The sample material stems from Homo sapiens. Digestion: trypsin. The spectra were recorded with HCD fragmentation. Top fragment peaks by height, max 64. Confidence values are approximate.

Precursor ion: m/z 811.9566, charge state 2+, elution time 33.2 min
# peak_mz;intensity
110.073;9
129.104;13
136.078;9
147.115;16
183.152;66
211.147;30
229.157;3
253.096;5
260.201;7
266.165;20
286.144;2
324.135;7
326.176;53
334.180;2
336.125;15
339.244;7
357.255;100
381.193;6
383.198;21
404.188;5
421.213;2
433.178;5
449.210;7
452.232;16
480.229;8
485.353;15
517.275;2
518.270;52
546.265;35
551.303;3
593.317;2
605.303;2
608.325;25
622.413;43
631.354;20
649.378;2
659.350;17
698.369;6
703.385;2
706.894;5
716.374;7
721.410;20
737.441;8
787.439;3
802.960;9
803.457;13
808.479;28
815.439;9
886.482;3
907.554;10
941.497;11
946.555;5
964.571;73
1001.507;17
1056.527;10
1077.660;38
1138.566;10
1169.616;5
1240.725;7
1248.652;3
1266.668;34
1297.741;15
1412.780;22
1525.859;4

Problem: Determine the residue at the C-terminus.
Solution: That is lysine (K).

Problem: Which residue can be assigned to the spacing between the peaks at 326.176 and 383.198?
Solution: The residue mass of glycine (G) is 57.021, which matches the gap of 57.022.

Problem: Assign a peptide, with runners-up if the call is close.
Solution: PLDGYLGVADHKPLK
Certainty: firm

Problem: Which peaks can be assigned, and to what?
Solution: y3 at 357.255, y9 at 964.571, a2 at 183.152, b3 at 326.176, a5 at 518.270, y5 at 622.413, y10 at 1077.660, b5 at 546.265, b12 at 1266.668, b2 at 211.147, y7 at 808.479, y13 at 1412.780, b4 at 383.198, a6 at 631.354, int HK at 266.165, b10 at 1001.507, b6 at 659.350, y1 at 147.115, int ADHK at 452.232, y4 at 485.353, int DGY at 336.125, y12 at 1297.741, precursor-18^2+ 13C at 803.457, y1-18 at 129.104, b11 at 1138.566, y8 at 907.554, imm. H at 110.073, imm. Y at 136.078, b8 at 815.439, precursor-18^2+ at 802.960, y6 at 737.441, y11 at 1240.725, y3-18 at 339.244, y2 at 260.201, b7 at 716.374, int LDGY at 449.210, int ADH at 324.135, int DHK at 381.193, y9-18 at 946.555, int DH at 253.096, y13^2+ at 706.894, y14 at 1525.859, b12-18 at 1248.652, b9 at 886.482, int LDG at 286.144, y12^2+ at 649.378, int GYL at 334.180